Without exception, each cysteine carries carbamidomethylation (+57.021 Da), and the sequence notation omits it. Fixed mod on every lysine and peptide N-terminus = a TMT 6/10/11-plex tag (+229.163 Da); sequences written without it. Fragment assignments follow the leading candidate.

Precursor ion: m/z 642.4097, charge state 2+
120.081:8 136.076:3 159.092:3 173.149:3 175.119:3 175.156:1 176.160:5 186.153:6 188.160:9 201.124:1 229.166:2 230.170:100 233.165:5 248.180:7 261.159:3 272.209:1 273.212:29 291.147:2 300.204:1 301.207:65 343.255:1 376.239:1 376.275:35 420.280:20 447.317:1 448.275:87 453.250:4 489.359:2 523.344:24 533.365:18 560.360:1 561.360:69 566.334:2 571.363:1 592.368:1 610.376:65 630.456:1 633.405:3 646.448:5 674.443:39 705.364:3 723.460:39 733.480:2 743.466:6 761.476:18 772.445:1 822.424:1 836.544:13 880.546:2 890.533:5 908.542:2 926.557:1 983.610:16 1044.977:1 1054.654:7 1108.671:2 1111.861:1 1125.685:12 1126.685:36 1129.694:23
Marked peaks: 376.275 (y1 +K); 523.344 (y2 +F); 610.376 (y3 +S); 723.460 (y4 +I); 836.544 (y5 +I); 983.610 (y6 +F); 301.207 (b1 +A); 448.275 (b2 +F); 561.360 (b3 +I); 674.443 (b4 +I); 761.476 (b5 +S); 908.542 (b6 +F); 592.368 (y3-18); 743.466 (b5-18); 890.533 (b6-18); 273.212 (a1); 420.280 (a2); 533.365 (a3); 646.448 (a4); 733.480 (a5); 880.546 (a6); 633.405 (precursor-18(2+)); 201.124 (IS internal); 233.165 (FI-28 internal); 261.159 (FI internal); 120.081 (imm. F); 230.170 (intact tag)
Proposed sequence: AFIISFK
Estimated confidence: 0.99
Formula: C58[13C]8H104N10[15N]2O13
Precursor mass error: -0.5 ppm
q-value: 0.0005
Taxon: Homo sapiens
Measured neutral mass: 1282.805 Da
Order taken from the database: none

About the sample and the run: The specimen is from Homo sapiens. Sample conditions: material: lung tissue; clinical group: never-smoker lung adenocarcinoma without EGFR or ALK alteration; extract: tryptic peptides, high-pH reversed-phase fraction, global proteome; fraction: 12. Digestion enzyme: trypsin. Spectra from Q Exactive, fragmentation method HCD.